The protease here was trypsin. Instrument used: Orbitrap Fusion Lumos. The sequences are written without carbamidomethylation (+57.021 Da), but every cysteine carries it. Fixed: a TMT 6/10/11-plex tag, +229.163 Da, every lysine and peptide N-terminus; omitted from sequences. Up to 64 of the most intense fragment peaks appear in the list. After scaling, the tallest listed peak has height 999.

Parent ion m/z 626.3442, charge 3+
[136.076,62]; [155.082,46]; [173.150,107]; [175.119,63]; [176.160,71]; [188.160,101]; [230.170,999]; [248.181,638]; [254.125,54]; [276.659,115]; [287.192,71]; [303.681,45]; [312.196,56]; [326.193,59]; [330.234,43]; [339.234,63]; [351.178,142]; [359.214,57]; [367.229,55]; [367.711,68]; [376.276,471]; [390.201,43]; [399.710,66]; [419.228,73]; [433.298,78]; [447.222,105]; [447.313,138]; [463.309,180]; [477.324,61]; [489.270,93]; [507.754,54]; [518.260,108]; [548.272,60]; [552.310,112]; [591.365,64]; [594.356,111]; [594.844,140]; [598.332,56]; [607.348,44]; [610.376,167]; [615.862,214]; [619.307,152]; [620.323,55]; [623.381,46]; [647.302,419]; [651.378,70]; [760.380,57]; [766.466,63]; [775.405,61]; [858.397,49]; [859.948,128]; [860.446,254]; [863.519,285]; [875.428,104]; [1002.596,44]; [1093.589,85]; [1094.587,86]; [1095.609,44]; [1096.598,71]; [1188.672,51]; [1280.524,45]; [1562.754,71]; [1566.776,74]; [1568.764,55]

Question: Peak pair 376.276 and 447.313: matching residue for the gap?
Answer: The gap comes to 71.037. The residue that fits is alanine (A), residue mass 71.037.

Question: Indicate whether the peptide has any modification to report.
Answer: Modifications to report: none.

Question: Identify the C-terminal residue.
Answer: K, that is, lysine.

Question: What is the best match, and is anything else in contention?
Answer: GCAEPNRPGVYAK
Estimated confidence: very strong, 99%

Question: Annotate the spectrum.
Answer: {"y1 +K": 376.28, "y2 +A": 447.31, "y3 +Y": 610.38, "y5 +GV": 766.47, "y6 +P": 863.52, "y9 2+ +PNR": 615.86, "b1 +G": 287.19, "b2 +C": 447.22, "b3 +A": 518.26, "b4 +E": 647.30, "b6 +PN": 858.40, "b7 2+ +R": 507.75, "y7-NH3": 1002.60, "y9-NH3 2+": 607.35, "a2": 419.23, "a4": 619.31, "immonium Y": 136.08, "intact tag": 230.17}

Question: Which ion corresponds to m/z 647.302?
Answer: Peak m/z 647.302 -> b4: the first 4 residues (GCAE), charge 1+.

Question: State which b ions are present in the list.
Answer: b1, b2, b3, b4, b6 and b7.

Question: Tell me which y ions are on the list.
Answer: y1, y2, y3, y5, y6 and y9.

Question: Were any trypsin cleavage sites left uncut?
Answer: None.